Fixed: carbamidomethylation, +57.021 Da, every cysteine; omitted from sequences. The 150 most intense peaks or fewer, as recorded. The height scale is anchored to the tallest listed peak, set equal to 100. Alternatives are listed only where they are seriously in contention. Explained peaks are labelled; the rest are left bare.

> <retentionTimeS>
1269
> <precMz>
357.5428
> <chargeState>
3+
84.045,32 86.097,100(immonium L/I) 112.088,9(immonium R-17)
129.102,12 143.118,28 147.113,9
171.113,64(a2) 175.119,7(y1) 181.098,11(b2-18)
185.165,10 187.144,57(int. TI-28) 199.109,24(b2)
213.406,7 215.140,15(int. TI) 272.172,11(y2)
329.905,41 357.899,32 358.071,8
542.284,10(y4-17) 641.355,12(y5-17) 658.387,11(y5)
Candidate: TPTIVMRPR (confidence 0.98)
PTMs: none
Monoisotopic mass: 1069.6066 Da
Share of listed intensity explained: 65%
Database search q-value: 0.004

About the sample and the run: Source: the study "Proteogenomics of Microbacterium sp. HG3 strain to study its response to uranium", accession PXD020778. Source organism: Microbacterium sp. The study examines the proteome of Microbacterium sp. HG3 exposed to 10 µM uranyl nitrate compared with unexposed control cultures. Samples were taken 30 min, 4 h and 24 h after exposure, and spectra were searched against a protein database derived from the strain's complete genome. Sample conditions: strain: HG3. The sample was digested using trypsin. Recorded on Q Exactive HF.